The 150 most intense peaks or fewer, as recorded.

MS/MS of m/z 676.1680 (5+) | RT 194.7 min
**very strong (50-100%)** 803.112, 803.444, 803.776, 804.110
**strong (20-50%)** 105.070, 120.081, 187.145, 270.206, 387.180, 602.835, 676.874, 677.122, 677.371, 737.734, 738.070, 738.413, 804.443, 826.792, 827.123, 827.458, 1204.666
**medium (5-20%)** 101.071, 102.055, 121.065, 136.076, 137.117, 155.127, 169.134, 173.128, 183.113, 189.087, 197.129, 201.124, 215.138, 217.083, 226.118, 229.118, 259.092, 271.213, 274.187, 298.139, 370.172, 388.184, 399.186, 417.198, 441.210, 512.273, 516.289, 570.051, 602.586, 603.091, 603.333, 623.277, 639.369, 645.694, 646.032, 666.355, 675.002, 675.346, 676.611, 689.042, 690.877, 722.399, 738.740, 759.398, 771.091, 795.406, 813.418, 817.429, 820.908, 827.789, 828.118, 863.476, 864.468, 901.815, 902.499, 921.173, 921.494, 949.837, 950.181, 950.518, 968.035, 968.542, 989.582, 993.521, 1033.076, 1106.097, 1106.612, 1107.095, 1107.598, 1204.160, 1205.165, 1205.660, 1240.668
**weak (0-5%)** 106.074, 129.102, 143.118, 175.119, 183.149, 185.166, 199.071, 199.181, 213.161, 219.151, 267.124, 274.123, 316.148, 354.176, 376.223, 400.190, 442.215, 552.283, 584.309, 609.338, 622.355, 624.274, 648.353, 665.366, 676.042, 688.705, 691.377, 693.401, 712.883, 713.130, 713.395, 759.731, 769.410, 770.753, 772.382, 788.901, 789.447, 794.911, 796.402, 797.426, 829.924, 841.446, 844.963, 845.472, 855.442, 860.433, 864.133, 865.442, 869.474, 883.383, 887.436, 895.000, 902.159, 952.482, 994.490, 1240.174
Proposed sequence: DTVTISGPQAPVFEFVEQLRKEGVFAKEVR
Estimated probability: 90%
Modifications: none
Species: Homo sapiens
Peak annotations: 175.119 is y1, 274.187 is y2, 844.963 is y14++, 968.035 is y16++, 645.694 is y16+++, 688.705 is y17+++, 1106.097 is y18++, 737.734 is y18+++, 770.753 is y19+++, 1204.160 is y20++, 803.112 is y20+++, 826.792 is y21+++, 869.474 is y22+++, 901.815 is y23+++, 949.837 is y25+++, 217.083 is b2, 316.148 is b3, 417.198 is b4, 199.071 is b2-H2O, 298.139 is b3-H2O, 399.186 is b4-H2O, 512.273 is b5-H2O, 952.482 is b10-H2O, 189.087 is a2, 354.176 is int. GPQA, 370.172 is int. SGPQ, 101.071 is imm. Q, 102.055 is imm. E, 120.081 is imm. F, 400.190 is b4-H2O M+1, 646.032 is y16+++ M+1, 689.042 is y17+++ M+1, 738.070 is y18+++ M+1, 771.091 is y19+++ M+1, 803.444 is y20+++ M+1, 803.776 is y20+++ M+2, 804.110 is y20+++ M+3, 827.123 is y21+++ M+1, 827.458 is y21+++ M+2, 827.789 is y21+++ M+3, 845.472 is y14++ M+1, 968.542 is y16++ M+1, 1204.666 is y20++ M+1, 1205.165 is y20++ M+2, 1205.660 is y20++ M+3

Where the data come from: The sample comes from Homo sapiens. Recorded for this sample: material: prostate tissue, FFPE radical prostatectomy; extract: whole cell protein extract, FASP digest; method: super-SILAC spike-in, SAX fractionation, Q Exactive. Proteolysis: trypsin. Precursor fragmentation: HCD.